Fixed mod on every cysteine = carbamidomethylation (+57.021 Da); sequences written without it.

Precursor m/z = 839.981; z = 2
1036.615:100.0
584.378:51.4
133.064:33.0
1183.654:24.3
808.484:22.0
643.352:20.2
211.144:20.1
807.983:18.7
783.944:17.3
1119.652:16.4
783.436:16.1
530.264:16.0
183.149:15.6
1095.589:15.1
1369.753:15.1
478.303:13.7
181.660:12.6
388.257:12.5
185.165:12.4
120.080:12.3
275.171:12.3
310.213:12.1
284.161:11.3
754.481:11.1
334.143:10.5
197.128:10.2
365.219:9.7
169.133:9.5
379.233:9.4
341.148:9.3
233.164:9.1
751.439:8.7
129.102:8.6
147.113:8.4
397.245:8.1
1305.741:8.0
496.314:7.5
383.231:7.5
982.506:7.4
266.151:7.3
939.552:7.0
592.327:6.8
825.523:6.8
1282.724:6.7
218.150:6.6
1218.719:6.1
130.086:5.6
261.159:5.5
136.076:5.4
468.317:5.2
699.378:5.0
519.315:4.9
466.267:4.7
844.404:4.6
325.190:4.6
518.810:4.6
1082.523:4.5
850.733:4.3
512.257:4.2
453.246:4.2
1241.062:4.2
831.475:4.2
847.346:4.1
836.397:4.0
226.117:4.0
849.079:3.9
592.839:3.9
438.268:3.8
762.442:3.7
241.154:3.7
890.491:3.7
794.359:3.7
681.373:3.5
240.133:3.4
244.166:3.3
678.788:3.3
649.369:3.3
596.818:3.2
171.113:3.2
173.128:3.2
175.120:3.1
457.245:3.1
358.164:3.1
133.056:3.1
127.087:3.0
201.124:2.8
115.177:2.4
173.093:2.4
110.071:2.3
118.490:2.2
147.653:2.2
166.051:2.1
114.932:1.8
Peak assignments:
y1 +K: 147.113
y2 +A: 218.150
y3 +G: 275.171
y4 +L: 388.257
y6 +PV: 584.378
y8 +GL: 754.481
y9 +A: 825.523
y10 +N: 939.552
y11 +P: 1036.615
y11++: 518.810
y12 +M[Oxidation]: 1183.654
y12++: 592.327
y13 +V: 1282.724
y14 +S: 1369.753
y16++ +PV: 783.436
b2 +IP: 211.144
b3 +V: 310.213
b4 +S: 397.245
b5 +V: 496.314
b6 +M[Oxidation]: 643.352
b10: 982.506
b11 +L: 1095.589
y1-H2O: 129.102
y1-NH3: 130.086
y2-NH3: 201.124
y9-NH3: 808.484
y12-CH4SO: 1119.652
y13-CH4SO: 1218.719
y16-CH4SO++: 751.439
b4-H2O: 379.233
b5-H2O: 478.303
a2: 183.149
a5: 468.317
precursor-CH4SO++: 807.983
precursor-NH3++: 831.475
internal-PV-CO: 169.133
internal-GL: 171.113
internal-PV: 197.128
internal-PVS-H2O: 266.151
internal-PVS: 284.161
internal-SVM[Oxidation]: 334.143
internal-PVSV: 383.231
internal-PNAGL: 453.246
internal-PVSVM[Oxidation]: 530.264
y11++ isotope: 519.315
y16++ isotope: 783.944
Ranking:
1. IPVSVM[Oxidation]PNAGLPVLGAK - almost certain, 99%
Mods: oxidation on M6
Formula: C76H131N19O21S
Theoretical neutral mass: 1677.9488 Da
Bond coverage: 15 of 16
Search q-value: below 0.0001
From protein: Methionine synthase (metH, O33259)
Location: 251-267
Taxon: Mycobacterium tuberculosis
Observed mass: 1677.947 Da
Order taken from the database: P12-V13

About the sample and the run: The biological source of the sample is Mycobacterium tuberculosis H37Rv. Proteolysis was carried out with trypsin. Recorded on Orbitrap Eclipse.